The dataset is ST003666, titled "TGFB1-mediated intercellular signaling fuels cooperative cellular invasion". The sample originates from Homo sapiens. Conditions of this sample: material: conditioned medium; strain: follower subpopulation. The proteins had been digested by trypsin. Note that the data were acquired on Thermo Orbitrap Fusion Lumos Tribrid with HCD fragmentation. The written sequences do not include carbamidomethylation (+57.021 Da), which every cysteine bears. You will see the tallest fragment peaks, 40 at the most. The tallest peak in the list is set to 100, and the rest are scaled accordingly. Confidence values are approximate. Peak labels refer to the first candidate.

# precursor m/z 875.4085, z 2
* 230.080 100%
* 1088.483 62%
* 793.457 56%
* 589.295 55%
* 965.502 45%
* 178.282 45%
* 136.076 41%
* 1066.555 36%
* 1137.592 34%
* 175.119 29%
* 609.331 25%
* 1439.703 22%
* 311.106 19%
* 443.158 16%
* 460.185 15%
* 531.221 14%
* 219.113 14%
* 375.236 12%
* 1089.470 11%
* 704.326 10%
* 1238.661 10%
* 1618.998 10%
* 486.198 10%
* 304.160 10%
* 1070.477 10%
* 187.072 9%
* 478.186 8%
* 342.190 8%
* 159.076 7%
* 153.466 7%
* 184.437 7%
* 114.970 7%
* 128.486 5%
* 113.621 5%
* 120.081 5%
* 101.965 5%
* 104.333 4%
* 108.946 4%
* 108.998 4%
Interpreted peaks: 120.08 = imm F | 136.08 = imm Y | 159.08 = int(GT) | 175.12 = y1 | 187.07 = int(DA) | 311.11 = b2 | 375.24 = y3 | 609.33 = y5 | 793.46 = y7 | 965.50 = y9 | 1066.56 = y10 | 1137.59 = y11 | 1439.70 = y15
Possible peptides:
- YM[+15.9949]SGGTATGDAISFTVR | 99%
Modified residues: oxidation on M2
Chemical formula: C74H116N20O27S
Precursor mass error: -0.9 ppm
Matched intensity: 43%
Backbone bonds with an ion: 8 of 16
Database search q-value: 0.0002
Protein match: Cochlin (COCH, O43405)
Protein's organism: Homo sapiens
Order taken from the database: Y1-M2, S3-T6, G9-D10, A11-I12, S13-F14, T15-V16